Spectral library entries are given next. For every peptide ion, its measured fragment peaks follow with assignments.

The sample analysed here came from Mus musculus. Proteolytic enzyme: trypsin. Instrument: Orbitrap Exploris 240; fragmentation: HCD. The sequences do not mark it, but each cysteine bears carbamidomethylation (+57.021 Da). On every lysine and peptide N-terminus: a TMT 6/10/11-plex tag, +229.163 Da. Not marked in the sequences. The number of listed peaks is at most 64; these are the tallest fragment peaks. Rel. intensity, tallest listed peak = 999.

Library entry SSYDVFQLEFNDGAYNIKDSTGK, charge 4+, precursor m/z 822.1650
120.079 759 Imm-F
136.074 41 Imm-Y
165.100 67
214.151 39 internal QL-CO
228.100 27
228.110 24
230.073 27 internal ND
230.166 241 whole tag
231.108 26
242.146 26 internal QL
243.130 54 internal LE
262.114 22 internal FN
276.130 170 internal FQ
278.109 23 internal YN
287.094 30 internal NDG
376.269 51 y1
391.194 36 internal YNI
404.227 29 b2
417.133 23
433.291 62 y2
464.727 58
473.284 25 internal KD
534.336 66 y3
547.326 148 y6^2
567.289 53 b3
585.297 23
586.364 24 internal IKD
603.866 79 y7^2
621.367 439 y4
660.887 108 y8^2
681.312 31
682.312 986 b4
690.386 25
700.406 30 internal NIKD
719.367 30 y5-NH3
736.391 271 y5
742.418 139 y9^2
748.445 27 internal YNIK
753.385 58 a5
777.937 42 y10^2
778.436 48 y10^2+i
780.376 31
781.315 23
781.379 999 b5
806.445 244 y11^2
863.958 113 y12^2
900.451 43 a6
912.470 34 y13-NH3^2
920.978 99 y13^2
928.445 350 b6
936.520 25
945.474 50
986.498 24
991.527 80
994.509 71 y14^2
995.013 121 y14^2+i
1028.505 63 a7
1050.022 25 y15-H2O^2
1056.500 336 b7
1059.034 43 y15^2
1093.645 50 y6
1106.549 27
1169.588 45 b8
1298.625 40 b9
Match probability: 99%

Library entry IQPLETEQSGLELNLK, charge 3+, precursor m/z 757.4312
110.070 97
120.079 107
136.074 55
143.116 76 internal GL-CO
171.110 79 internal GL
181.058 42
183.147 56
195.073 42
198.084 75 internal QS-H2O
199.068 45
203.100 69 internal ET-CO
213.084 111 internal ET-H2O
215.136 75 internal LE-CO
216.094 43 internal QS
228.131 43 internal LN
230.167 376 whole tag
231.094 116 internal ET
236.157 51
240.095 76
243.130 86 internal LE
248.177 64
255.105 55 internal QSG-H2O
258.141 51 internal SGL
273.115 40 internal QSG
284.682 96
315.255 66 a1
340.181 75 internal PLE
341.177 41
341.225 63
343.249 189 b1
359.151 52 internal TEQ
376.270 733 y1
443.311 45 a2
447.263 71
456.267 46
471.306 999 b2
489.353 419 y2
511.783 95
532.357 44
568.358 72 b3
586.367 92 y3-NH3
603.394 694 y3
614.363 67
619.326 61
653.445 125 a4
681.438 482 b4
716.475 520 y4
727.442 53
782.485 120 a5
810.479 763 b5
827.503 81 y5-H2O
828.489 71 y5-NH3
845.516 283 y5
883.531 46 a6
893.514 160 b6-H2O
911.525 250 b6
958.600 54 y6
1012.570 98 a7
1015.617 100 y7
1022.559 48 b7-H2O
1040.566 322 b7
1102.650 83 y8
1168.623 102 b8
1312.672 99 b10
Match probability: 99%